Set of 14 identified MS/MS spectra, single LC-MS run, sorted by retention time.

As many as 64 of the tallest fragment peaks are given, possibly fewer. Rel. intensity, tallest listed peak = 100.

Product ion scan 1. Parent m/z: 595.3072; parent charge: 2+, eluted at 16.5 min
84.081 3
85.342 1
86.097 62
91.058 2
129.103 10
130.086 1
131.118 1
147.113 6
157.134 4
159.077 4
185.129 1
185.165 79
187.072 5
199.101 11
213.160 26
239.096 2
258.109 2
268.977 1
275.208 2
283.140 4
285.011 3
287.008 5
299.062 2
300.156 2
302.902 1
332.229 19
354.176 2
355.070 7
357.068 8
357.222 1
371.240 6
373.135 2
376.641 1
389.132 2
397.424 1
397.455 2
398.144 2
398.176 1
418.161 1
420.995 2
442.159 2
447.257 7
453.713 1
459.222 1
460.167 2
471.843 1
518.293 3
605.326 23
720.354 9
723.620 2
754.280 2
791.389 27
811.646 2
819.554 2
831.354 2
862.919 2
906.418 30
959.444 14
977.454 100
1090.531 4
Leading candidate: VIADADSADGKK
Probability: 0.99
Alternatives: none in contention
Fragment matches: 84.081 (K-NH3 immonium); 86.097 (L/I immonium); 129.103 (y1-H2O); 130.086 (y1-NH3); 147.113 (y1); 157.134 (int(IA-CO)); 159.077 (int(SA)); 185.129 (int(IA)); 185.165 (a2); 187.072 (int(AD)); 213.160 (b2); 258.109 (int(ADA)); 275.208 (y2); 300.156 (int(IAD)); 332.229 (y3); 373.135 (int(ADAD)); 389.132 (int(DADS)); 447.257 (y4); 453.713 (y9++); 518.293 (y5); 605.326 (y6); 720.354 (y7); 791.389 (y8); 906.418 (y9); 959.444 (y10-H2O); 977.454 (y10); 1090.531 (y11)

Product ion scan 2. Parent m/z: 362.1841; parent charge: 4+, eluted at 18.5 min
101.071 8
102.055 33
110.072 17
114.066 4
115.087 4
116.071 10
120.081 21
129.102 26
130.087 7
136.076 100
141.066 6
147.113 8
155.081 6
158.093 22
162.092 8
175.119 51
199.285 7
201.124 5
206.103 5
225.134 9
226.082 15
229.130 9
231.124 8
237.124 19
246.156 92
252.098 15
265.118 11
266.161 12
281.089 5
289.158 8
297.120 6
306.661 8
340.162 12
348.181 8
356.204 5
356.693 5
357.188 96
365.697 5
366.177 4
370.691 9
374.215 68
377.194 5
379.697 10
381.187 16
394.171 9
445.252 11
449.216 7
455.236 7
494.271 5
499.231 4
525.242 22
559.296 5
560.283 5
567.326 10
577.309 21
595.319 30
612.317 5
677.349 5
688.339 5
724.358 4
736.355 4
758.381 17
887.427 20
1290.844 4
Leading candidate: KHDITYENAQAR
Probability: 0.99
Alternatives: none in contention
Fragment matches: 101.071 (Q immonium); 102.055 (E immonium); 110.072 (H immonium); 136.076 (Y immonium); 158.093 (y1-NH3); 175.119 (y1); 229.130 (y2-NH3); 237.124 (int(TY-CO)); 246.156 (y2); 265.118 (int(TY)); 266.161 (b2); 289.158 (b5-H2O++); 356.204 (y3-H2O); 357.188 (y3-NH3); 366.177 (int(HDI)); 370.691 (b6-H2O++); 374.215 (y3); 379.697 (b6++); 381.187 (b3); 445.252 (y4); 494.271 (b4); 559.296 (y5); 567.326 (a5); 577.309 (b5-H2O); 595.319 (b5); 688.339 (y6); 758.381 (b6); 887.427 (b7)

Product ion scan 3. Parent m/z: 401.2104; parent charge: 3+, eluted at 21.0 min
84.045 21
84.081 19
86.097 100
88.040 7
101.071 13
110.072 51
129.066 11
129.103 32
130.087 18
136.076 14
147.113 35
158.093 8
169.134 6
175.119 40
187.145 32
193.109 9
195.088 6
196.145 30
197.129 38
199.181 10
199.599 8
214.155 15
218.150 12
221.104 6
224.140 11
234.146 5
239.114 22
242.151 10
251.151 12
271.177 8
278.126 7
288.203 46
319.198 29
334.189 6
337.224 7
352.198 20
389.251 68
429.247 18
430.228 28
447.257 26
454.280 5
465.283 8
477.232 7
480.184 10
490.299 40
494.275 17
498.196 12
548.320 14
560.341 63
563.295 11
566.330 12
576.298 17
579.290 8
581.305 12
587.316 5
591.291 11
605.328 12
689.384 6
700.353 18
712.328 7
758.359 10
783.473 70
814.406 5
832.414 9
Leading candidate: TLHTGSDTTLR
Probability: 0.98
Alternatives: none in contention
Fragment matches: 86.097 (L/I immonium); 88.040 (D immonium); 110.072 (H immonium); 158.093 (y1-NH3); 175.119 (y1); 187.145 (a2); 197.129 (b2-H2O); 271.177 (y2-NH3); 288.203 (y2); 334.189 (b3-H2O); 352.198 (b3); 389.251 (y3); 490.299 (y4); 579.290 (b6-H2O); 587.316 (y5-H2O); 605.328 (y5); 712.328 (b7); 832.414 (y8-H2O)

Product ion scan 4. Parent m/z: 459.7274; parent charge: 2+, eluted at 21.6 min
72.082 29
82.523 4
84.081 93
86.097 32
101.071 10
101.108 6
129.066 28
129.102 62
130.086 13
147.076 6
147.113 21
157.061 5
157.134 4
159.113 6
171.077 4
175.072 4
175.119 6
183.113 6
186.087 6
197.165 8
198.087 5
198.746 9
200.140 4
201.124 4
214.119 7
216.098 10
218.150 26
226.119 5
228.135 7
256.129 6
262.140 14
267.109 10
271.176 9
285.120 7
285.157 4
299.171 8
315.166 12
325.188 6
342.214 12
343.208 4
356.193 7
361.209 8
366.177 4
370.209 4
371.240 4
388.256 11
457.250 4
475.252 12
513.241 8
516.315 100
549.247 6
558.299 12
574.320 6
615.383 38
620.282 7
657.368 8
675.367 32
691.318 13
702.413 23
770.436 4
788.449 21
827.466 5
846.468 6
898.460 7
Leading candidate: LNAAMENR
Probability: 0.90
Alternatives: none in contention
Fragment matches: 86.097 (L/I immonium); 175.119 (y1); 200.140 (a2); 228.135 (b2); 271.176 (a3); 299.171 (b3); 342.214 (a4); 370.209 (b4); 549.247 (y4); 620.282 (y5); 691.318 (y6)
Likely also present: AGSSVGAGIAK [z=2] - 129.066 (b2); 147.113 (y1); 216.098 (b3); 218.150 (y2); 388.256 (y4); 516.315 (y6); 615.383 (y7); 702.413 (y8); 846.468 (y10)

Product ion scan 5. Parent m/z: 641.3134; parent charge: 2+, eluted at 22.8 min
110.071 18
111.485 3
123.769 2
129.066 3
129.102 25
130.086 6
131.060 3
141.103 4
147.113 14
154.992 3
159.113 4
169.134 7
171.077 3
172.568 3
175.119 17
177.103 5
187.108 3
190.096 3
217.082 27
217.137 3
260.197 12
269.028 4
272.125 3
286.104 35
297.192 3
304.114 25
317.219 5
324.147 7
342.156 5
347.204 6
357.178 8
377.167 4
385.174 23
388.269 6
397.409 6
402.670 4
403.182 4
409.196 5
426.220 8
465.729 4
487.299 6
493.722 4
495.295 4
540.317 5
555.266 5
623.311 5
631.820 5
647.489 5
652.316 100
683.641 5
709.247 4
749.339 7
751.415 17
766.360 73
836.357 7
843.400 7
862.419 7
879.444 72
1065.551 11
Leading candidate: TDSVINPENHR
Probability: 0.99
Alternatives: none in contention
Fragment matches: 110.071 (H immonium); 159.113 (int(SV-CO)); 175.119 (y1); 187.108 (int(SV)); 217.082 (b2); 286.104 (b3-H2O); 304.114 (b3); 385.174 (b4-H2O); 403.182 (b4); 409.196 (y3-NH3); 426.220 (y3); 555.266 (y4); 652.316 (y5); 749.339 (y6-NH3); 766.360 (y6); 862.419 (y7-NH3); 879.444 (y7); 1065.551 (y9)

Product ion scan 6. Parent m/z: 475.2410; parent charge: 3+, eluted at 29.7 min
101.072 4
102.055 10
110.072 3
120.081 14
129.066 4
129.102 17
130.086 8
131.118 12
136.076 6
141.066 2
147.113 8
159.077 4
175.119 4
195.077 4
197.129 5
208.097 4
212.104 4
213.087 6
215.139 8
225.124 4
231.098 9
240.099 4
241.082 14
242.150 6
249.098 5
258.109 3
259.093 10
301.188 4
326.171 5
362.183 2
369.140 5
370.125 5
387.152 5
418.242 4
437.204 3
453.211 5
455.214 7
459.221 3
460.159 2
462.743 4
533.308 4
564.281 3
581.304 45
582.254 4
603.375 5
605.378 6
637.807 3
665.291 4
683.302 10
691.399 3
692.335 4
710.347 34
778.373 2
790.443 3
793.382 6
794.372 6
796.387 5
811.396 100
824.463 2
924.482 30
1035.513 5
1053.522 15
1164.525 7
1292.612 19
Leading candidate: IQEEITEYRDK
Probability: 0.99
Alternatives: none in contention
Fragment matches: 101.072 (Q immonium); 102.055 (E immonium); 129.102 (y1-H2O); 130.086 (y1-NH3); 136.076 (Y immonium); 147.113 (y1); 197.129 (int(IT-H2O)); 213.087 (int(TE-H2O)); 215.139 (int(IT)); 225.124 (b2-NH3); 231.098 (int(TE)); 240.099 (int(QE-H2O)); 241.082 (int(EE-H2O)); 242.150 (b2); 258.109 (int(QE)); 259.093 (int(EE)); 369.140 (int(QEE-H2O)); 387.152 (int(QEE)); 418.242 (y3); 462.743 (y7++); 564.281 (y4-NH3); 581.304 (y4); 692.335 (y5-H2O); 710.347 (y5); 793.382 (y6-H2O); 794.372 (y6-NH3); 811.396 (y6); 924.482 (y7); 1035.513 (y8-H2O); 1053.522 (y8); 1292.612 (y10-H2O)

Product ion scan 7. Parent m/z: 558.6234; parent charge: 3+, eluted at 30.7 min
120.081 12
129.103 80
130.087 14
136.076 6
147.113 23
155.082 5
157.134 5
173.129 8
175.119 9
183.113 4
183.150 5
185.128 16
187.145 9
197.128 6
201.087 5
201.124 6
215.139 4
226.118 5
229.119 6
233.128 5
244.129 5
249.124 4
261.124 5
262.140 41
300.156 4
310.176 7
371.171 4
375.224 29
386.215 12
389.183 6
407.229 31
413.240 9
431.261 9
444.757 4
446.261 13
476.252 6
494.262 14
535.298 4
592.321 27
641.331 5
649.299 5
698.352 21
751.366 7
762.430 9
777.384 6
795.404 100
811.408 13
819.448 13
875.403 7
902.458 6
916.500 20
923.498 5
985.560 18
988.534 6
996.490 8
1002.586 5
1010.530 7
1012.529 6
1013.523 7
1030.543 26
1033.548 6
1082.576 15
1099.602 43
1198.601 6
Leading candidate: KAEFSTSKPGFSPYK
Probability: 0.99
Alternatives: none in contention
Fragment matches: 120.081 (F immonium); 129.103 (y1-H2O); 130.087 (y1-NH3); 136.076 (Y immonium); 147.113 (y1); 183.113 (b2-NH3); 310.176 (y2); 389.183 (int(PGFS)); 407.229 (y3); 476.252 (b4); 494.262 (y4); 641.331 (y5); 649.299 (int(PGFSPY)); 698.352 (y6); 751.366 (b7); 795.404 (y7); 923.498 (y8); 1010.530 (y9); 1198.601 (y11)

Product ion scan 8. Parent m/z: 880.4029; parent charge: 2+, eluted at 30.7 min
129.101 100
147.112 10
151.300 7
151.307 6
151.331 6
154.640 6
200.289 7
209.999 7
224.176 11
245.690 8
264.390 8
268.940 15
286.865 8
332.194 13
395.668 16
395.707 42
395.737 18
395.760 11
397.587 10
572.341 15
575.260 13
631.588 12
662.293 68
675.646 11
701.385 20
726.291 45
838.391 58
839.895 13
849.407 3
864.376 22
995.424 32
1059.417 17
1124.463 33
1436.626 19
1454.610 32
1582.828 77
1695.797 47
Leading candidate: KLGSSVEFADSC[Carbamidomethyl]M[Oxidation]GQK
Probability: 0.90
Alternatives: none in contention
Fragment matches: 129.101 (y1-H2O); 147.112 (y1); 224.176 (b2-H2O); 332.194 (y3); 572.341 (b6); 575.260 (y5-CH4SO); 662.293 (y6-CH4SO); 701.385 (b7); 726.291 (y6); 995.424 (y9-CH4SO); 1059.417 (y9); 1124.463 (y10-CH4SO)

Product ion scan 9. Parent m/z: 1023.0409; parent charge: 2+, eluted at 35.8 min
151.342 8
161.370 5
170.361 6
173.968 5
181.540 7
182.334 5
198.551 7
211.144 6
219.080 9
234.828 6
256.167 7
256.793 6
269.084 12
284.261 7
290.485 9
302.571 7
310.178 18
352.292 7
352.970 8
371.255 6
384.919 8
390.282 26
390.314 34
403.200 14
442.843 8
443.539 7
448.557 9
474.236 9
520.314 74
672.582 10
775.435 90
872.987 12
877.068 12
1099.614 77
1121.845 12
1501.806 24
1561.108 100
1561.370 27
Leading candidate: AALM[Oxidation]AAGESKPVQPSAPIYK
Probability: 0.90
Alternatives: none in contention
Fragment matches: 211.144 (int(PI)); 219.080 (int(M[Oxidation]A)); 256.167 (b3); 310.178 (y2); 403.200 (b4); 474.236 (b5); 520.314 (y4); 775.435 (y7); 1099.614 (y10)

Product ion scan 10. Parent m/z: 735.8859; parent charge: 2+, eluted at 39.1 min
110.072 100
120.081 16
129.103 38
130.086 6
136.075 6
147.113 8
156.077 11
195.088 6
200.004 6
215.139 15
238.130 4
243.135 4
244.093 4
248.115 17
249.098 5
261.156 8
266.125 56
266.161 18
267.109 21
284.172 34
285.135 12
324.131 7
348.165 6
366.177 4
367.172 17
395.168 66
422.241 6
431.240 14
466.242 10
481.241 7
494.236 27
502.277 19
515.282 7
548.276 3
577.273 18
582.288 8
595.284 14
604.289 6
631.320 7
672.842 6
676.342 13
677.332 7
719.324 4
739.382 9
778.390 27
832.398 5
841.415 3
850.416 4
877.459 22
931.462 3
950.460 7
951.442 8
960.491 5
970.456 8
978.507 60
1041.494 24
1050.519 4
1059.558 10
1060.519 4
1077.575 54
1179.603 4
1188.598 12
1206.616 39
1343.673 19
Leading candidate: KYASDTGLNVFQK
Probability: 0.90
Alternatives: none in contention
Fragment matches: 120.081 (F immonium); 129.103 (y1-H2O); 130.086 (y1-NH3); 136.075 (Y immonium); 147.113 (y1); 422.241 (y3); 950.460 (b9); 1179.603 (y11)
Likely also present: AGHEVTVFEAFHK [z=2] - 266.125 (b3); 284.172 (y2); 395.168 (b4); 431.240 (y3); 494.236 (b5); 502.277 (y4); 595.284 (b6); 631.320 (y5); 778.390 (y6); 841.415 (b8); 877.459 (y7); 970.456 (b9); 978.507 (y8); 1041.494 (b10); 1077.575 (y9); 1206.616 (y10); 1343.673 (y11)

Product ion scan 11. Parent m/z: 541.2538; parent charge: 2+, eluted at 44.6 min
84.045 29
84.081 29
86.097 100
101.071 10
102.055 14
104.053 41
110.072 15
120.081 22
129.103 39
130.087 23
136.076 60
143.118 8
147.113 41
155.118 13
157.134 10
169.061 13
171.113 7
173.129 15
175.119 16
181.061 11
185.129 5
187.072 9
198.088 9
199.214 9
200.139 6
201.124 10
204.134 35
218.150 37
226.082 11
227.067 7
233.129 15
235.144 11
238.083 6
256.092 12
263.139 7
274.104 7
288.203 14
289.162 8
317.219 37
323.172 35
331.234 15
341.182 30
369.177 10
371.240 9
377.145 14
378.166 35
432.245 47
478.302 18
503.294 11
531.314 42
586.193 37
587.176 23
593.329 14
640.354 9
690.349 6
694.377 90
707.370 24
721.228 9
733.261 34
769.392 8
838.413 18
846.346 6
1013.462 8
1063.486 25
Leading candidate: QDMNDFLAK
Probability: 0.99
Alternatives: none in contention
Fragment matches: 84.045 (Q-NH3 immonium); 84.081 (K-NH3 immonium); 86.097 (L/I immonium); 101.071 (a1); 104.053 (M immonium); 120.081 (F immonium); 129.103 (y1-H2O); 130.087 (y1-NH3); 147.113 (y1); 200.139 (y2-H2O); 201.124 (y2-NH3); 218.150 (y2); 226.082 (b2-H2O); 227.067 (b2-NH3); 331.234 (y3); 377.145 (int(NDF)); 478.302 (y4); 586.193 (b5-H2O); 587.176 (b5-NH3); 593.329 (y5); 690.349 (y6-NH3); 707.370 (y6); 733.261 (b6-H2O); 838.413 (y7); 846.346 (b7-H2O)
Likely also present: EGSIYVDLGK [z=2] - 187.072 (b2); 204.134 (y2); 274.104 (b3); 317.219 (y3); 432.245 (y4); 531.314 (y5); 694.377 (y6)

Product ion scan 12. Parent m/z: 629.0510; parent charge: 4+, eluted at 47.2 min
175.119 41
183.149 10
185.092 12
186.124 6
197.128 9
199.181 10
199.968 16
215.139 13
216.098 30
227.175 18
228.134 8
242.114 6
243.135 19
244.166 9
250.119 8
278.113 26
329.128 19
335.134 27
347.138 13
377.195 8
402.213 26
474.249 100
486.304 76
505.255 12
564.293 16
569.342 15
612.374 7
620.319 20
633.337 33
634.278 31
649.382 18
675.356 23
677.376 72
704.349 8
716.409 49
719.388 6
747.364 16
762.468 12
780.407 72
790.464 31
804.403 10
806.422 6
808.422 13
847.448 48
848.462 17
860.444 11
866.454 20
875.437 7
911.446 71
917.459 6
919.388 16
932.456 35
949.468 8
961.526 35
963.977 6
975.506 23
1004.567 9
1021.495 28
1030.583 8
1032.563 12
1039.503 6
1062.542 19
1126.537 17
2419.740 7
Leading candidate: RPYFIIGNATTASSDGNNC[Carbamidomethyl]PAMR
Probability: 0.90
Alternatives: none in contention
Fragment matches: 175.119 (y1); 329.128 (int(C[Carbamidomethyl]PA)); 377.195 (y3); 474.249 (y4); 564.293 (b4); 634.278 (y5); 649.382 (a5); 677.376 (b5); 762.468 (a6); 790.464 (b6); 919.388 (y8); 961.526 (b8); 1004.567 (a9); 1032.563 (b9)
Likely also present: MSQMFM[Oxidation]PTLR [z=2] - 347.138 (b3); 486.304 (y4); 633.337 (y5); 780.407 (y6); 911.446 (y7); 1039.503 (y8); 1126.537 (y9)

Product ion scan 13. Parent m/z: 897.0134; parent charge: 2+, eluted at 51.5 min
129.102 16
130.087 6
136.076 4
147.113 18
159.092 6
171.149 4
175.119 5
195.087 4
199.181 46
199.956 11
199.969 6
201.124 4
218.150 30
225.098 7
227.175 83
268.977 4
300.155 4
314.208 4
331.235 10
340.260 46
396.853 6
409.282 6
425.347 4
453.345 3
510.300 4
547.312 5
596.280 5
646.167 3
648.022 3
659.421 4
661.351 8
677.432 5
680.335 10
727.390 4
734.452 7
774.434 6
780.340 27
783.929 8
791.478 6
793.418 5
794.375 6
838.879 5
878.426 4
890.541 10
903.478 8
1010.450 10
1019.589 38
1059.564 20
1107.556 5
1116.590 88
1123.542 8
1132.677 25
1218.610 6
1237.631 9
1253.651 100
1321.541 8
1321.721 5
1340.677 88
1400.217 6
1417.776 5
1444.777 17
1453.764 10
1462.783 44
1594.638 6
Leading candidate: IILLSHGGVEINSEIAK
Probability: 0.99
Alternatives: none in contention
Fragment matches: 129.102 (y1-H2O); 130.087 (y1-NH3); 147.113 (y1); 195.087 (int(HG)); 199.181 (a2); 201.124 (y2-NH3); 218.150 (y2); 225.098 (int(SH)); 227.175 (b2); 314.208 (y3-NH3); 331.235 (y3); 340.260 (b3); 425.347 (a4); 453.345 (b4); 510.300 (b10++); 547.312 (y5); 659.421 (b6-H2O); 661.351 (y6); 677.432 (b6); 727.390 (y14++); 734.452 (b7); 774.434 (y7); 783.929 (y15++); 791.478 (b8); 890.541 (b9); 903.478 (y8); 1019.589 (b10); 1059.564 (y10); 1116.590 (y11); 1132.677 (b11); 1253.651 (y12); 1340.677 (y13); 1444.777 (b14-H2O); 1453.764 (y14); 1462.783 (b14)

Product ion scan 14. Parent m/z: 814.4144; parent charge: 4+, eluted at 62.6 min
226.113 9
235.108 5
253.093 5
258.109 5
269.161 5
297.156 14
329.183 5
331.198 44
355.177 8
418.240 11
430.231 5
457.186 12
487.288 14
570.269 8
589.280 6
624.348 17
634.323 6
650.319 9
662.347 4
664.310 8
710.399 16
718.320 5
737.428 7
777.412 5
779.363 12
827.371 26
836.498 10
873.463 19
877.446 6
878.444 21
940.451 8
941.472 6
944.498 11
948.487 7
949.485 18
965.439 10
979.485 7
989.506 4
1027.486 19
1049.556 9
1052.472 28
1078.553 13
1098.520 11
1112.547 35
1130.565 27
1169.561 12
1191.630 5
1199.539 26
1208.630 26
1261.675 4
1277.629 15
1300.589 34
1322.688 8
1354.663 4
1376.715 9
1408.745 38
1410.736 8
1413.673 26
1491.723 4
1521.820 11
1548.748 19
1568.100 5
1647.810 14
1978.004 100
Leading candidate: IGGKPAWYAEGFPGAAC[Carbamidomethyl]ISINEEVIHGVPSK
Probability: 0.90
Alternatives: none in contention
Fragment matches: 235.108 (int(YA)); 258.109 (int(AEG)); 297.156 (int(PGAA)); 331.198 (y3); 355.177 (int(PAW)); 457.186 (int(PGAAC[Carbamidomethyl])); 487.288 (y5); 570.269 (int(PGAAC[Carbamidomethyl]I)); 589.280 (int(PAWYA)); 624.348 (y6); 710.399 (b7); 718.320 (int(PAWYAE)); 737.428 (y7); 836.498 (y8); 873.463 (b8); 944.498 (b9); 989.506 (y19++); 1112.547 (b11-H2O); 1130.565 (b11); 1208.630 (y11); 1277.629 (b12); 1408.745 (y13); 1521.820 (y14); 1978.004 (y19)

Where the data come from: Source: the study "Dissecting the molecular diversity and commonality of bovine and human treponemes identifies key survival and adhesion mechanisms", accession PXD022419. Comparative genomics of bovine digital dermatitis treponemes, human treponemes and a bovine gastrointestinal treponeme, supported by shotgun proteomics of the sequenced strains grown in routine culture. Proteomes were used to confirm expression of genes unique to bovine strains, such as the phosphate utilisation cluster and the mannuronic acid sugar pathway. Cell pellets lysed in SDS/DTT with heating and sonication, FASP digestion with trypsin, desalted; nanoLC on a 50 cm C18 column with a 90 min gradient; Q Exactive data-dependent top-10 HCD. Conditions of this sample: organism: Treponema phagedenis; material: cell pellet. Digestion of the proteins employed trypsin. MS used: Q Exactive.